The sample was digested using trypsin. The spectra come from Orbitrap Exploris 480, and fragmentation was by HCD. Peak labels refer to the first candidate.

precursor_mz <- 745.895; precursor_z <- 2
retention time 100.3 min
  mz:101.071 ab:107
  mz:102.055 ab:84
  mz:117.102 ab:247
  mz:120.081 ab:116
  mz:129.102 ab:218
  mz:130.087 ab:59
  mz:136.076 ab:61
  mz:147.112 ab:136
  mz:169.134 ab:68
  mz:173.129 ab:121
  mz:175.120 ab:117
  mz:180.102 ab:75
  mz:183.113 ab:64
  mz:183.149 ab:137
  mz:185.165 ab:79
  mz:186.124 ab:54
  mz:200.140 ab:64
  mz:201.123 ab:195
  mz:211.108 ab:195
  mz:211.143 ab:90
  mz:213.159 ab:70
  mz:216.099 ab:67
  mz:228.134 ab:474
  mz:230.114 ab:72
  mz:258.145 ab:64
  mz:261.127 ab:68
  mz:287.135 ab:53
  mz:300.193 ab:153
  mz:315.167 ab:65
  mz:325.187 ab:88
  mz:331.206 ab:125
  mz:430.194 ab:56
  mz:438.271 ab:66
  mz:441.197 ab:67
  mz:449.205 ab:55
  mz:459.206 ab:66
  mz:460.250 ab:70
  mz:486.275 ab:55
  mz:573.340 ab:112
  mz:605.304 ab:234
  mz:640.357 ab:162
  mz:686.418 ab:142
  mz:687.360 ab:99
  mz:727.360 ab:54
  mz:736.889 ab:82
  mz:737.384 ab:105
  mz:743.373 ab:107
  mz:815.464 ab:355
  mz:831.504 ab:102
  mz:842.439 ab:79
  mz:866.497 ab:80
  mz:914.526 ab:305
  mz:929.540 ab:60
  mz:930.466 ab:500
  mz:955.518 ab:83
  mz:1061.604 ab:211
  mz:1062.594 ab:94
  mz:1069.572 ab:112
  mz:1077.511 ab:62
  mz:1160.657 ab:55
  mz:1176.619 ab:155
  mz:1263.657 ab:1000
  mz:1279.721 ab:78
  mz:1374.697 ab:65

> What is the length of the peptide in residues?
13 residues.

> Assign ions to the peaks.
y1 175.12
y3 331.21
y4 460.25
y5 573.34
y6 686.42
y7 815.46
y8 914.53
y9 1061.60
y10 1176.62
y11 1263.66
b2 228.13
b3 315.17
b4 430.19
y12-NH3 1374.70
y12-H2O++ 687.36
b2-NH3 211.11
a2 200.14
prec-H2O++ 736.89
prec-NH3++ 737.38
int. QS 216.10
int. SDFV 449.21
imm(Q) 101.07
imm(E) 102.06
imm(F) 120.08

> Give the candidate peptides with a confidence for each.
VQSDFVELLEGVR
Conf.: 99%

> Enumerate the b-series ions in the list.
b2, b3 and b4.

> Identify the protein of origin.
Phosphoribosylamine--glycine ligase (purD, A0A414KYW1, Bacteroides intestinalis), residues 305 to 317.

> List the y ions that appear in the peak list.
y1, y3, y4, y5, y6, y7, y8, y9, y10 and y11.

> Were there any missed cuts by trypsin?
Missed sites: 0.